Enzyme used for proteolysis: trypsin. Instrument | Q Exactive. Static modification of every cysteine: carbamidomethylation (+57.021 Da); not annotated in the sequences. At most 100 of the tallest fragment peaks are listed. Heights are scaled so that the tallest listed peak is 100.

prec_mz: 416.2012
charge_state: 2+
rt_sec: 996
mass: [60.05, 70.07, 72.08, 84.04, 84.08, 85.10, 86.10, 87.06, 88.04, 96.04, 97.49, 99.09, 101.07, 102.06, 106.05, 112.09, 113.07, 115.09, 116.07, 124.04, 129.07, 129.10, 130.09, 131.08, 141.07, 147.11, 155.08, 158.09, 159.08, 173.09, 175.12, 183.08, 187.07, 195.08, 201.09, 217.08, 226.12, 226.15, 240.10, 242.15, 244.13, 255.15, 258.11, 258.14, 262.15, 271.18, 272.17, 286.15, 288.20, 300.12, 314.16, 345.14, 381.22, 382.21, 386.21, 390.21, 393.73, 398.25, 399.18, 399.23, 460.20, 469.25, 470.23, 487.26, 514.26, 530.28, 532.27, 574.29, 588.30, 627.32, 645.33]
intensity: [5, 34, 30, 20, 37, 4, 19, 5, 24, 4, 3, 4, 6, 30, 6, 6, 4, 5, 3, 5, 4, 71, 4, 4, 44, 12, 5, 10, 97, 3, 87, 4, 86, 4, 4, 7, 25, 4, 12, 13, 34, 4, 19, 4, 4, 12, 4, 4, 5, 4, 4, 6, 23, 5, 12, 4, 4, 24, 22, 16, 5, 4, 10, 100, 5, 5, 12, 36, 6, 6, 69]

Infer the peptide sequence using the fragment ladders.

A precursor at m/z 416.2012 with charge 2+ means a neutral mass of 830.388 Da.

From the C-terminus, the y series, with water plus one proton (19.018) as its origin:
y1 175.12: +156.10 = R
y2 262.15: +87.03 = S
y3 390.21: +128.06 = Q
y4 487.26: +97.05 = P
y5 574.29: +87.03 = S
y6 645.33: +71.04 = A
Delta mass, final y ion to intact peptide (MH+): 186.07 = perhaps W, or A + D, or E + G (order unknown)

b series read N-terminus first; origin at a proton (1.007):
b? 187.07: +186.06 = perhaps W, or A + D, or E + G (order unknown)
b? 258.11: +71.04 = A
b? 345.14: +87.03 = S

That gives {186.06}ASPQSR; these steps do not settle the rest.

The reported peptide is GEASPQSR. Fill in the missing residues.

Gap 186.06 -> GE (186.064)
Whole peptide: calculated 830.388 Da, measured 830.388.

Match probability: 0.99
Peak labels: {"y(1)": 175.12, "y(2)": 262.15, "y(3)": 390.21, "y(4)": 487.26, "y(4)^2": 244.13, "y(5)": 574.29, "y(6)": 645.33, "b(2)": 187.07, "b(3)": 258.11, "b(4)": 345.14, "y(1)-17": 158.09, "y(4)-18": 469.25, "y(4)-17": 470.23, "y(6)-18": 627.32, "y(6)-18^2": 314.16, "b(3)-18": 240.10, "a(2)": 159.08, "int(EA-28)": 173.09, "int(EA-18)": 183.08, "int(EA)": 201.09, "int(PQ)": 226.12, "S immonium": 60.05, "P immonium": 70.07, "E-18 immonium": 84.04, "Q immonium": 101.07, "E immonium": 102.06, "R-17 immonium": 112.09}